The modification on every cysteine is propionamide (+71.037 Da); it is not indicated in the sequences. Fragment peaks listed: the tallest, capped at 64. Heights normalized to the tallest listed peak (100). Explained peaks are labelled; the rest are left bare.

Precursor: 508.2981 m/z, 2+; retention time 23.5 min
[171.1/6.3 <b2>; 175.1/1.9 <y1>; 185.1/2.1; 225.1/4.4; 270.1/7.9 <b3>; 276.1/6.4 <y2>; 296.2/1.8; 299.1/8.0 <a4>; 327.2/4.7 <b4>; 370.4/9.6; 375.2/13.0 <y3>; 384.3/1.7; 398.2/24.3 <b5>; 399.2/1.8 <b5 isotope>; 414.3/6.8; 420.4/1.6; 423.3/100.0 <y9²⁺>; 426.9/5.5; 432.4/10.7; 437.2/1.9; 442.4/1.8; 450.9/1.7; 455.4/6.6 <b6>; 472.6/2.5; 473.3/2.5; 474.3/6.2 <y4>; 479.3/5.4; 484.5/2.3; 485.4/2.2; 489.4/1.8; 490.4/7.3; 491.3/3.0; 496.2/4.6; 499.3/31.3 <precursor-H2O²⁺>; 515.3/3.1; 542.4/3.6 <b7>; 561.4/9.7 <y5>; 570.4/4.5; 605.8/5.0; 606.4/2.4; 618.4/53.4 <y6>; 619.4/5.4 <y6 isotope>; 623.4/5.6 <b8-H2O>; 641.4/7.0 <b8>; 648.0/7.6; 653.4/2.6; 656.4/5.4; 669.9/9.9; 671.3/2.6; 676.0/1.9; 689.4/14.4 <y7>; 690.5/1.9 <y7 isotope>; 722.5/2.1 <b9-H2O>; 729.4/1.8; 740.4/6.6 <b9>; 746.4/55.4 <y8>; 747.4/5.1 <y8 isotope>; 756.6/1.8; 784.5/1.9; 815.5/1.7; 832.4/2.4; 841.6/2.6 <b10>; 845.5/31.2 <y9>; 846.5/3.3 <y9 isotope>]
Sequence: AVVGAGSVVTR (secure, 99%)
PTMs: none | Molecular formula: C43H78N14O14 | Share of listed intensity explained: 76% | Backbone bonds with an ion: 9 of 10 | Residues whose order the peaks leave open: A1-V2

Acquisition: Proteolysis: trypsin. Instrument: LTQ Orbitrap Velos (fragmentation by CID). Fragment tolerance: 0.5 m/z.